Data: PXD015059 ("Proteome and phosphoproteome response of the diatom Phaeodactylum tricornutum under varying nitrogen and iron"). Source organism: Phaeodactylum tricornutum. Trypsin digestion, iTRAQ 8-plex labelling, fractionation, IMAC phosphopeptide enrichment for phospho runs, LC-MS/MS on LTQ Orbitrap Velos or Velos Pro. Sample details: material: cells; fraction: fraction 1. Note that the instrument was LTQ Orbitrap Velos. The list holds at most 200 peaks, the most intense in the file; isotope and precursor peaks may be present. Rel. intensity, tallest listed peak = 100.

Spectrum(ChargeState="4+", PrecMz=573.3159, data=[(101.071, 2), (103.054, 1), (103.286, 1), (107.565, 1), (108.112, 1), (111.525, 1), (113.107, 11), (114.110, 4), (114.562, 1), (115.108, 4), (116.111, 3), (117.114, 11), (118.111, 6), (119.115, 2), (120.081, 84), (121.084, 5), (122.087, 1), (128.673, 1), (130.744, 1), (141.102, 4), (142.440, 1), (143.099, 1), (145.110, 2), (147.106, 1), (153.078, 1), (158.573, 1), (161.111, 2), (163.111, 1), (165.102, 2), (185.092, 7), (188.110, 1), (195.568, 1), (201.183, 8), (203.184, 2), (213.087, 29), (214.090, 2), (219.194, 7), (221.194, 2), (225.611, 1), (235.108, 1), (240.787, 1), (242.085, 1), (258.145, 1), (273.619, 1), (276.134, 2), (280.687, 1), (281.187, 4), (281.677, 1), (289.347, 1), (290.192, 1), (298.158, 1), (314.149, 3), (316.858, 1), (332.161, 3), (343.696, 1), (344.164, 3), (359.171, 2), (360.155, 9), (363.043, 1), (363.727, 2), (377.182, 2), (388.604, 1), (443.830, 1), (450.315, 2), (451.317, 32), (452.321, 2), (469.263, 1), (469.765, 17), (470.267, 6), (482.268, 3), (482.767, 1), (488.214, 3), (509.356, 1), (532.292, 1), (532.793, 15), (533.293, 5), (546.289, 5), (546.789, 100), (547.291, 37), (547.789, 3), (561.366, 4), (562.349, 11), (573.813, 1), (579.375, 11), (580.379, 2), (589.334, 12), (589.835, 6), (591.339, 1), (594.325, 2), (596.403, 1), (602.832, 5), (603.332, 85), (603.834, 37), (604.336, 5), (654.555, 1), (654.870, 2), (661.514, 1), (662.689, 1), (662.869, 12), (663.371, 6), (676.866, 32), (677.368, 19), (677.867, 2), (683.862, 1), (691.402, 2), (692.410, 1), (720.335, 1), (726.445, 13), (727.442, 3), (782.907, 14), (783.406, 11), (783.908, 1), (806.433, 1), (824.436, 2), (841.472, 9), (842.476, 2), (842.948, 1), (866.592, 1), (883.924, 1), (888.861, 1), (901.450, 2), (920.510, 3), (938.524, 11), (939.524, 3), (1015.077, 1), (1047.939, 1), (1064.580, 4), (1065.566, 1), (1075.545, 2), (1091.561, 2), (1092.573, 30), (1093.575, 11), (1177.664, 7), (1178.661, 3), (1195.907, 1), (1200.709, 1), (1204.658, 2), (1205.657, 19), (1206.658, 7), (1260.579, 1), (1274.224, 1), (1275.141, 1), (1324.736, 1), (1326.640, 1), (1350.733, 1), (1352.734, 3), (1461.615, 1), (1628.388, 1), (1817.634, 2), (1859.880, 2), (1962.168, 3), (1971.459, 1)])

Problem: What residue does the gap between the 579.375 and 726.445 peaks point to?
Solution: Gap: 147.070 | Match: phenylalanine (F) | Residue mass: 147.068

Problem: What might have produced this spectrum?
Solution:
1) (itraq8)-FRPSGGGELFPDFQK(itraq8) (very high, 99%)

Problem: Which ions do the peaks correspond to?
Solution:
ion	m/z
b8 2+	546.789
b9 2+	603.332
b8 2+ iso1	547.291
b9 2+ iso1	603.834
y1	451.317
b10 2+	676.866
b8	1092.573
int(PD)	213.087
b10 2+ iso1	677.368
b9	1205.657
y5 2+	469.765
b12 2+	782.907
y3	726.445
b12 2+ iso1	783.406
reporter	117.114
y2	579.375
b8 iso1	1093.575
reporter	113.107
y2-NH3	562.349
y5	938.524
y4	841.472
int(FPD)	360.155
b9 iso1	1206.658
a9	1177.664
int(PS)	185.092
reporter	118.111
y5 2+ iso1	470.267
b9 2+ iso2	604.336
a8	1064.580
reporter	115.108
reporter	114.110
y2-H2O	561.366
int(PDFQ)	488.214
b8 2+ iso2	547.789
b7 2+	482.268
y3 iso1	727.442
a9 iso1	1178.661
b10	1352.734
y5 iso1	939.524
reporter	116.111
y5-H2O	920.510
y1 iso1	452.321
y3 2+	363.727
int(FQ)	276.134
y2 iso1	580.379
b10 2+ iso2	677.867
int(PD) iso1	214.090
reporter	119.115
immonium Q	101.071
b8-NH3	1075.545
b9-H2O 2+	594.325
y4 iso1	842.476
a10	1324.736
b7 2+ iso1	482.767
a8 iso1	1065.566
b12 2+ iso2	783.908
y2 2+	290.192
y2-NH3 2+	281.677
y9-H2O 2+	683.862